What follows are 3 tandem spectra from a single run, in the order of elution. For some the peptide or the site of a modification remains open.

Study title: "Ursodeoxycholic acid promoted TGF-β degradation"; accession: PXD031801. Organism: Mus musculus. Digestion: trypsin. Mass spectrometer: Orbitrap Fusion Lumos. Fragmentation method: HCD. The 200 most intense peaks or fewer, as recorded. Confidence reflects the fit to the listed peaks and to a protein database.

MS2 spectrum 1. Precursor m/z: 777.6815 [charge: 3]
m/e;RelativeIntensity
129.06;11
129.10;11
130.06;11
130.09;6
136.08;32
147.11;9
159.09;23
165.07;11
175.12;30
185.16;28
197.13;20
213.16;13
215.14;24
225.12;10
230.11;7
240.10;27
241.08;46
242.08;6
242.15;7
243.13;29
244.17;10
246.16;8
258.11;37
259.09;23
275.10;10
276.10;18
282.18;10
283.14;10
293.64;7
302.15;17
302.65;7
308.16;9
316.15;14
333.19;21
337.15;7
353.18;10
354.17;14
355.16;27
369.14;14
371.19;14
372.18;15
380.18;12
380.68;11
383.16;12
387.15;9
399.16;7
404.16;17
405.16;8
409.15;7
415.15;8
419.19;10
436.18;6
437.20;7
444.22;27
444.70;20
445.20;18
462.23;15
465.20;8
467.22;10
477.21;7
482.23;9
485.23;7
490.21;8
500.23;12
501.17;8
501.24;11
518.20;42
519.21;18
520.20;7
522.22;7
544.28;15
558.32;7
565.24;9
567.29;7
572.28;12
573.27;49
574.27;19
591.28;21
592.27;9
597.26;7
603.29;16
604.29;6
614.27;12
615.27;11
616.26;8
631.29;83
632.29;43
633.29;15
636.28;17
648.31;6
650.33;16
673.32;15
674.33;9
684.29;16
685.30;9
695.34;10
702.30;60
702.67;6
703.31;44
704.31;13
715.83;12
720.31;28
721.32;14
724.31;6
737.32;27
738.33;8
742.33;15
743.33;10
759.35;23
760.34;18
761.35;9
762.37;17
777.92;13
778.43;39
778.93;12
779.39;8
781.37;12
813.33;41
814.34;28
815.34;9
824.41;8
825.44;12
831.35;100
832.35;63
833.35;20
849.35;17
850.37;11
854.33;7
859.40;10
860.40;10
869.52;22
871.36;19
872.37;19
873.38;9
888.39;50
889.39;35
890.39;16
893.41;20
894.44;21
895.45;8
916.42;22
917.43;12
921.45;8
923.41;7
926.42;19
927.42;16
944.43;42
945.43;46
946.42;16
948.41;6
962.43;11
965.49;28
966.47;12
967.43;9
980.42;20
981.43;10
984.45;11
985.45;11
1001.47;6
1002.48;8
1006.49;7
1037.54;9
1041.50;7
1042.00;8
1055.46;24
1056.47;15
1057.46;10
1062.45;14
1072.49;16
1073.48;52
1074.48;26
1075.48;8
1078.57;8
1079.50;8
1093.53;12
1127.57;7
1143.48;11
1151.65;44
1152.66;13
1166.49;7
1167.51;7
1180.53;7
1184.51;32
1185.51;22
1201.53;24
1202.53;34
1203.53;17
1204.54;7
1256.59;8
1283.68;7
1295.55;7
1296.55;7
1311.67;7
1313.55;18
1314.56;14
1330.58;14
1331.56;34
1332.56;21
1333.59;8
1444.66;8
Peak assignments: none made
Peptide: no confident match

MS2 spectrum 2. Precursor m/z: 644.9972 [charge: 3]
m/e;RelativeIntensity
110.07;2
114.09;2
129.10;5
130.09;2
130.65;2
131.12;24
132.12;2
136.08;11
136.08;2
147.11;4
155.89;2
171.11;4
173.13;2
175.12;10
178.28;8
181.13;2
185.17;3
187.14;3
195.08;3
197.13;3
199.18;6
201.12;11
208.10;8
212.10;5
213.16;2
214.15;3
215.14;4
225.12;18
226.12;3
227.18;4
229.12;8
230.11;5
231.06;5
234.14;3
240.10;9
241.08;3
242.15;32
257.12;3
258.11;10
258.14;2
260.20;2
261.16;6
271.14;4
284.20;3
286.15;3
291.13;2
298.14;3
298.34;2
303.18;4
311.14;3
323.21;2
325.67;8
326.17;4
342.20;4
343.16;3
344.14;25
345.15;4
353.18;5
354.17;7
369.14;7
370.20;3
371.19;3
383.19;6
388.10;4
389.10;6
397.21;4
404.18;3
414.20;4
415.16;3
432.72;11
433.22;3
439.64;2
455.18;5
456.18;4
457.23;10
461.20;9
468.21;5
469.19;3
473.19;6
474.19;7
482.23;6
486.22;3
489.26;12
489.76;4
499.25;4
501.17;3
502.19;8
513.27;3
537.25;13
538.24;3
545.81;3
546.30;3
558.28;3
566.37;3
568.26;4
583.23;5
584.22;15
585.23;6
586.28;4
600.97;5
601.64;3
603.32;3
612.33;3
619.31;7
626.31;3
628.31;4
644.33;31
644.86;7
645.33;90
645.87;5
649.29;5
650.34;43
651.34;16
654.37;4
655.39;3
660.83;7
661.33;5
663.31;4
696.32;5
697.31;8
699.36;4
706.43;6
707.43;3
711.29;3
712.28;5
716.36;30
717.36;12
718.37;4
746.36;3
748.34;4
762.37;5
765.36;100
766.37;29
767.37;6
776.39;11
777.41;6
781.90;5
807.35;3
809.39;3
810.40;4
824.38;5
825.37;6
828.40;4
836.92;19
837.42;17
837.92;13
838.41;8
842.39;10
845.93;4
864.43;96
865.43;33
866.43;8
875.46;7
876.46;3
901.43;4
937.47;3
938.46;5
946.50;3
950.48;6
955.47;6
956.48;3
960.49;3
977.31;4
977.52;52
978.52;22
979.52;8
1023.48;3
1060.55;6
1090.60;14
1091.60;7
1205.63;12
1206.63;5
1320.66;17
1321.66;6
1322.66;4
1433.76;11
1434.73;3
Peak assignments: none made
Peptide: unassigned

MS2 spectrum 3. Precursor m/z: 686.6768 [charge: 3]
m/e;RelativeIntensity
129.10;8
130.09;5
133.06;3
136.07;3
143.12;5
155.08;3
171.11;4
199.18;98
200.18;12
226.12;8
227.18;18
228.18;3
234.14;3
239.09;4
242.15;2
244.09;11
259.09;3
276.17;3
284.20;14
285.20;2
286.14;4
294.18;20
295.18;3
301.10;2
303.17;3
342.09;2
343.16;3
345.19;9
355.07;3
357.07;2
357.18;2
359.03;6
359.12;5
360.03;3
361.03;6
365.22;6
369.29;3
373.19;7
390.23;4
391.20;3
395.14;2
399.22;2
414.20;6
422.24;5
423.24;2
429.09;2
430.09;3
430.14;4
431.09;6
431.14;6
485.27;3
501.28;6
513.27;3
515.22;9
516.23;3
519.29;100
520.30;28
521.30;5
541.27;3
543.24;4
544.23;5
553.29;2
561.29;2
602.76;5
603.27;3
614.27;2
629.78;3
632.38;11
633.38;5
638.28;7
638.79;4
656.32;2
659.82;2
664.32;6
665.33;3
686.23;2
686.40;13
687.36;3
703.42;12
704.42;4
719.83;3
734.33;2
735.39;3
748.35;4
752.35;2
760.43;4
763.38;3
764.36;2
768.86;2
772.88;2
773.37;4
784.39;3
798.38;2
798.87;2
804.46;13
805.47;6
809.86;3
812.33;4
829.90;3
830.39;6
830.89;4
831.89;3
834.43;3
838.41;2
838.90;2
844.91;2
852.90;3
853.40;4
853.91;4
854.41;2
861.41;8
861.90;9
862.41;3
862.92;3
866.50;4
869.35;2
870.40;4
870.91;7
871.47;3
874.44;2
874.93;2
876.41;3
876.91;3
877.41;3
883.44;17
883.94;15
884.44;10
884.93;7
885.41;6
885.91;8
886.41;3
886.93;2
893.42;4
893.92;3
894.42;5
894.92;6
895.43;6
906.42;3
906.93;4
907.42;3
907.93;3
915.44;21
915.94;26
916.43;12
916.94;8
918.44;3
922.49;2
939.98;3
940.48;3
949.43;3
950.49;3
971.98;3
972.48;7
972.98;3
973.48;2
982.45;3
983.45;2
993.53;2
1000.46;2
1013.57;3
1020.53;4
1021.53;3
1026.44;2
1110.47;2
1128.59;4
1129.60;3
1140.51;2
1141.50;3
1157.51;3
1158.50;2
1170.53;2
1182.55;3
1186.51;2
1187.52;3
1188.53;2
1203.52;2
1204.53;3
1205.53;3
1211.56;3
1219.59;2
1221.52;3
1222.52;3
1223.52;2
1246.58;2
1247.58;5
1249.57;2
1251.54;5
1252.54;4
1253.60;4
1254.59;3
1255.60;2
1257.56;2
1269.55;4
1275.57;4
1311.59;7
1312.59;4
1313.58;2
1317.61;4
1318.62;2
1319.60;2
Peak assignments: 294.18 y2, 365.22 y3, 422.24 y4, 519.29 y5, 632.38 y6, 703.42 y7, 804.46 y8, 1020.53 y10, 227.18 b2, 284.20 b3, 664.32 b6, 763.38 b7, 834.43 b8, 129.10 y1-H2O, 130.09 y1-NH3, 276.17 y2-H2O, 907.42 y18-H2O 2+, 199.18 a2, 735.39 a7, 143.12 internal IG-CO, 155.08 internal PG, 171.11 internal IG, 226.12 internal PGA, 373.19 internal PGAF, 200.18 a2 isotope, 228.18 b2 isotope, 285.20 b3 isotope, 295.18 y2 isotope, 520.30 y5 isotope, 521.30 y5 2nd isotope, 633.38 y6 isotope, 665.33 b6 isotope, 704.42 y7 isotope, 805.47 y8 isotope, 907.93 y18-H2O 2+ isotope
Peptide: IIGLDQVAGM(ox)SETALPGAFK and an aluminium ion in place of three protons (+23.958 Da), position not fixed by the fragments (prob. 0.90)
Source protein: Myosin-9 (Myh9, Q8VDD5)
Position in protein: 618-637